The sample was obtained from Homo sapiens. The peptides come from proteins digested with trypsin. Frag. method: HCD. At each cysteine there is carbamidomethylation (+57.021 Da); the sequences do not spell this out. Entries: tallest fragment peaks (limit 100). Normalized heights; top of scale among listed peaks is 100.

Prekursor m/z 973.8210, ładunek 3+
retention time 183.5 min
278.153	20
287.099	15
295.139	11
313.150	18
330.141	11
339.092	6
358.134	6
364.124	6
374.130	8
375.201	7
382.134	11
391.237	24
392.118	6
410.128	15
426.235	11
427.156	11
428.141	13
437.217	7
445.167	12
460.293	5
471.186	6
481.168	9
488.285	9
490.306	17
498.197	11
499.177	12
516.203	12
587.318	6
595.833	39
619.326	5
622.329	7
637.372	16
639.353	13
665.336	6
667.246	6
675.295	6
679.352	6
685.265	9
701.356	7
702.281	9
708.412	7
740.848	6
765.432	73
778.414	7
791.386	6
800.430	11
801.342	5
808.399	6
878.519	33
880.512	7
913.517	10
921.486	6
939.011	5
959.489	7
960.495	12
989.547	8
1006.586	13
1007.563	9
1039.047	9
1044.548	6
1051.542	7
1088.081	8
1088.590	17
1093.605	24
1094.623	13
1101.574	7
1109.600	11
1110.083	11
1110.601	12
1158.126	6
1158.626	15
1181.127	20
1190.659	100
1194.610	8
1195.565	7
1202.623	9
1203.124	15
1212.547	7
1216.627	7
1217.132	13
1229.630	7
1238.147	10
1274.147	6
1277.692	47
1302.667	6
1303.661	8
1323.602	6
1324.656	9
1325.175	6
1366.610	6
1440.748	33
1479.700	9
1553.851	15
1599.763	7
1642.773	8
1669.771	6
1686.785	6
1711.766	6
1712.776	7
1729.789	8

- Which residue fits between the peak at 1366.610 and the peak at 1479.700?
  The gap is 113.090, which matches leucine or isoleucine (L/I), residue mass 113.084.

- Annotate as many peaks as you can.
  278.153 (y2 +MK) | 391.237 (y3 +L) | 490.306 (y4 +V) | 637.372 (y5 +F) | 708.412 (y6 +A) | 765.432 (y7 +G) | 878.519 (y8 +I) | 1006.586 (y9 +Q) | 1093.605 (y10 +S) | 1190.659 (y11 +P) | 595.833 (y11++) | 1277.692 (y12 +S) | 639.353 (y12++) | 1440.748 (y13 +Y) | 1553.851 (y14 +L) | 1109.600 (y20++) | 1202.623 (y21++ +W) | 1238.147 (y22++ +A) | 330.141 (b4) | 445.167 (b5 +D) | 516.203 (b6 +A) | 702.281 (b7 +W) | 801.342 (b8 +V) | 1366.610 (b13) | 1479.700 (b14 +L) | 1642.773 (b15 +Y) | 1729.789 (b16 +S) | 989.547 (y9-NH3) | 587.318 (y11-NH3++) | 1051.542 (y19-NH3++) | 1229.630 (y22-NH3++) | 427.156 (b5-H2O) | 428.141 (b5-NH3) | 498.197 (b6-H2O) | 499.177 (b6-NH3) | 685.265 (b7-NH3) | 675.295 (b13-NH3++) | 1711.766 (b16-H2O) | 1712.776 (b16-NH3) | 287.099 (int(NGD)) | 295.139 (int(PSQ-H2O)) | 313.150 (int(PSQ)) | 358.134 (int(NGDA)) | 374.130 (int(SNGD)) | 375.201 (int(GAFV)) | 426.235 (int(PSQI)) | 437.217 (int(VEAH)) | 1203.124 (y21++ isotope)

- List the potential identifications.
  ASNGDAWVEAHGK[+43.0058]LYSPSQIGAFVLMK (99%)

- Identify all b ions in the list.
  b4, b5, b6, b7, b8, b13, b14, b15 and b16.